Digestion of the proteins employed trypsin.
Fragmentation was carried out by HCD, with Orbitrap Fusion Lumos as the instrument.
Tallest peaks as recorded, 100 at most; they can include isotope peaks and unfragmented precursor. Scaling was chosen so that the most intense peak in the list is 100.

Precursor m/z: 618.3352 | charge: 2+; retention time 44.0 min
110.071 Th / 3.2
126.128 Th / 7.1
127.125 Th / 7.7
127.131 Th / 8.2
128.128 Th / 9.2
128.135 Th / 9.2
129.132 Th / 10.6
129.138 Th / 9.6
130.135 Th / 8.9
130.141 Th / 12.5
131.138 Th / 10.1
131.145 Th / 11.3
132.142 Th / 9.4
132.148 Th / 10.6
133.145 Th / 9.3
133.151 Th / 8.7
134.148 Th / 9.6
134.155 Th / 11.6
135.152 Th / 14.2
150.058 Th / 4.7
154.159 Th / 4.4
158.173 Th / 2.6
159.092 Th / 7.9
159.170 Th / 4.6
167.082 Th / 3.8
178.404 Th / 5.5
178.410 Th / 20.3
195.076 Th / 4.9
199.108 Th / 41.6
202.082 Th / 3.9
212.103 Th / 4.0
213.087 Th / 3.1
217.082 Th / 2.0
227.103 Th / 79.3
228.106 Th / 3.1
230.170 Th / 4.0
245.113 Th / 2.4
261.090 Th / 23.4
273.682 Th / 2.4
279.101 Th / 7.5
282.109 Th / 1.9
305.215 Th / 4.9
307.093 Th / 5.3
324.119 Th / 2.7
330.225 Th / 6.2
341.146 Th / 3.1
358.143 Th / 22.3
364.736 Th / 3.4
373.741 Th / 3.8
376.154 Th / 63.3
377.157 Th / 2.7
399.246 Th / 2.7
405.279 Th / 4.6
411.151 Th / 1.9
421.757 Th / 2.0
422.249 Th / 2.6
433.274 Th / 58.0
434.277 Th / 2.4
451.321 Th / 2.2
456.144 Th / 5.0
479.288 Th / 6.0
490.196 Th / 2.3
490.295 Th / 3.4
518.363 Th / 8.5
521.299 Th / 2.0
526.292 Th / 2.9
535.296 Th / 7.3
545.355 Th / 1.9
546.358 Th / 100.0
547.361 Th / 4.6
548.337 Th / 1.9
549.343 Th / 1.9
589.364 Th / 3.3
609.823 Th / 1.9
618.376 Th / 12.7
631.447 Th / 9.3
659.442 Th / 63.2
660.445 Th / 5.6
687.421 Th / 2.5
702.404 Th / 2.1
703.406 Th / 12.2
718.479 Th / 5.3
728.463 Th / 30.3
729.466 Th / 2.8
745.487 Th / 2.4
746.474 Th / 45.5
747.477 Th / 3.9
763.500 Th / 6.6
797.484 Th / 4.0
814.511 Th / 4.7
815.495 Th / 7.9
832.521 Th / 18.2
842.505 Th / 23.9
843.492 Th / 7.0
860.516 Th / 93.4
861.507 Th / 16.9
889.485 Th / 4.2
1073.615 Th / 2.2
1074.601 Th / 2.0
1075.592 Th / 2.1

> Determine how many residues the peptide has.
A total of 8 residues.

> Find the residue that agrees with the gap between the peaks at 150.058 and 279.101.
They sit 129.043 apart, and that matches glutamate (E) (residue mass 129.043).

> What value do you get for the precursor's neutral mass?
The neutral mass is 1234.656 Da, from (m/z − 1.00728) × 2.

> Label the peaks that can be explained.
150.058	y1+ +M
279.101	y2+ +E
376.154	y3+ +P
490.196	y4+ +N
433.274	b1+ +(+304.21)-Q
546.358	b2+ +L
659.442	b3+ +L
746.474	b4+ +S
860.516	b5+ +N
261.090	y2-H2O+
358.143	y3-H2O+
728.463	b4-H2O+
842.505	b5-H2O+
843.492	b5-NH3+
405.279	a1+
518.363	a2+
631.447	a3+
718.479	a4+
832.521	a5+
609.823	precursor-NH3++
199.108	int(PE-CO)
202.082	int(SN)
212.103	int(NP)
227.103	int(PE)
341.146	int(NPE)
305.215	tag ion
126.128	reporter ion
127.125	reporter ion
127.131	reporter ion
128.128	reporter ion
128.135	reporter ion
129.132	reporter ion
129.138	reporter ion
130.135	reporter ion
130.141	reporter ion
131.138	reporter ion
131.145	reporter ion
132.142	reporter ion
132.148	reporter ion
133.145	reporter ion
133.151	reporter ion
134.148	reporter ion
134.155	reporter ion
135.152	reporter ion
228.106	int(PE) iso1
377.157	y3+ iso1
434.277	b1+ iso1
547.361	b2+ iso1
660.445	b3+ iso1
729.466	b4-H2O+ iso1
747.477	b4+ iso1

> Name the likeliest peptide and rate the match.
1. (+304.21)-QLLSNPEM (confidence 0.99)